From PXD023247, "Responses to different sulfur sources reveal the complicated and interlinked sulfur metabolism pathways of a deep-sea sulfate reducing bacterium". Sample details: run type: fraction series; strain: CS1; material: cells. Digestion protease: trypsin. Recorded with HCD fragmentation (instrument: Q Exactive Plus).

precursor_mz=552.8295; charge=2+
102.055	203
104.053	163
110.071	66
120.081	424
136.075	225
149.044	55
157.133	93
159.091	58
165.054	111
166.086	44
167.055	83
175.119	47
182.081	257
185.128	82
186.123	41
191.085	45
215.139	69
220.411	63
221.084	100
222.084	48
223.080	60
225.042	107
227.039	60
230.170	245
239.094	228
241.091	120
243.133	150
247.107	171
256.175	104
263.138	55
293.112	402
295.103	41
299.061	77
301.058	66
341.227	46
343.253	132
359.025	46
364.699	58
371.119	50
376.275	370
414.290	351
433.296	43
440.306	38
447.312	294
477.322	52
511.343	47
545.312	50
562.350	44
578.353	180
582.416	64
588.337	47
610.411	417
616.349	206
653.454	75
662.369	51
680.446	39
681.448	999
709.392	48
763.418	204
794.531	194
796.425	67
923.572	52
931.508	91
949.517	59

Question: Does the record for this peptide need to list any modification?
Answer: Yes. On the peptide: a TMT 6/10/11-plex tag on the N-terminus.

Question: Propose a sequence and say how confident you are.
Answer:
* [TMT6plex]-LAPVALEY (0.99)

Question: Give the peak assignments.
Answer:
imm(E): 102.055
imm(Y): 136.075
y1: 182.081
tag ion: 230.170
y2-H2O: 293.112
b1: 343.253
b2: 414.290
b3: 511.343
a4: 582.416
b4: 610.411
a5: 653.454
b5: 681.448
b6: 794.531
b7: 923.572

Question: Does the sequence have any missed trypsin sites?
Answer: No missed cleavages.